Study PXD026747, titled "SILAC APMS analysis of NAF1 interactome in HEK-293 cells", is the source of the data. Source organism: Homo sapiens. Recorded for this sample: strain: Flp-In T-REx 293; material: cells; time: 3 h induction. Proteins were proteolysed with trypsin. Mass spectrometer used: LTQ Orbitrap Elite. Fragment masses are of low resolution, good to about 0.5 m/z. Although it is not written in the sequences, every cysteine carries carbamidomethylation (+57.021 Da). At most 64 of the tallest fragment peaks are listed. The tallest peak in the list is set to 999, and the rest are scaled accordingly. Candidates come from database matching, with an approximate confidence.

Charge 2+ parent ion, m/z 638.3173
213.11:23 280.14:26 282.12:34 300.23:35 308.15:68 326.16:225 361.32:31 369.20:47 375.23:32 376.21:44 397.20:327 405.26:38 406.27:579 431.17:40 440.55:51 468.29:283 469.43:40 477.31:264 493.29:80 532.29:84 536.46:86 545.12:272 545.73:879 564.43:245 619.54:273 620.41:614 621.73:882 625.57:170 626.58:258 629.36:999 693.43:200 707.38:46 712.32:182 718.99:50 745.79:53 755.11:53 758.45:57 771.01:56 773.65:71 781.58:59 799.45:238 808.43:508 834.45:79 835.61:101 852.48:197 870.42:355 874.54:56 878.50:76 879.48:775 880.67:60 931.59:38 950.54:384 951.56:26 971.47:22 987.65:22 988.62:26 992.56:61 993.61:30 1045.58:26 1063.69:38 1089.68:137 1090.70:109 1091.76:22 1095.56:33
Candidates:
1. DPLAADESAPQR(+6.02) (confidence 0.99)
Modifications: a heavy SILAC label on R12 | Monoisotopic mass: 1274.6198 Da | Cleavages seen: 9 of 11 | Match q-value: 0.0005 | Protein's organism: Homo sapiens | Neutral mass: 1274.620 Da
Assignments: 213.11 b2, 308.15 b3-H2O, 326.16 b3, 369.20 a4, 397.20 b4, 406.27 y3, 468.29 b5, 469.43 b5 M+1, 477.31 y4, 532.29 y10++, 564.43 y5, 629.36 prec-H2O++, 693.43 y6, 712.32 b7, 799.45 b8, 808.43 y7, 852.48 b9-H2O, 870.42 b9, 879.48 y8, 880.67 y8 M+1, 950.54 y9, 951.56 y9 M+1, 1045.58 y10-H2O, 1063.69 y10, 1095.56 b11